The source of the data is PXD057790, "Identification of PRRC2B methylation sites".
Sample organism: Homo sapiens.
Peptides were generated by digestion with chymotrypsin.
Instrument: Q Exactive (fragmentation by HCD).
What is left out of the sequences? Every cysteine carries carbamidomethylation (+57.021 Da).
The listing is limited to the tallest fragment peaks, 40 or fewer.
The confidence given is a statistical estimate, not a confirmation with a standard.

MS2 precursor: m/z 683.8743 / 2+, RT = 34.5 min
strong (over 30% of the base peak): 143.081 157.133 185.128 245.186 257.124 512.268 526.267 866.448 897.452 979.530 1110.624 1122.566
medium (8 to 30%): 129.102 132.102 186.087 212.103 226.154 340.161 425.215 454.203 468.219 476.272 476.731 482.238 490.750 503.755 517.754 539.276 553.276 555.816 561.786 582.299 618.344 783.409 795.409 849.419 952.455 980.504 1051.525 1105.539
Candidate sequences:
1. AANPNQNKNVALL: 99%
Monoisotopic mass: 1365.7365 Da
Mass error: -1.8 ppm
Backbone bonds with an ion: 7 of 12
Organism: Homo sapiens
Precursor neutral mass: 1365.734 Da
Order not shown by the fragments: P4-N5, Q6-N9
Assigned peaks:
y2	245.186
b11	1122.566
b3	257.124
int(AL)	185.128
b2	143.081
b10++	526.267
int(AL-CO)	157.133
y10	1110.624
int(NP)	212.103
b11-NH3++	553.276
y10++	555.816
b10	1051.525
b10-NH3++	517.754
b9++	476.731
b9	952.455
b5	468.219
b11-NH3	1105.539
b11++	561.786
y1	132.102
int(NPNQ)	454.203
int(PNQNK)	582.299
int(PNQ)	340.161
int(AN)	186.087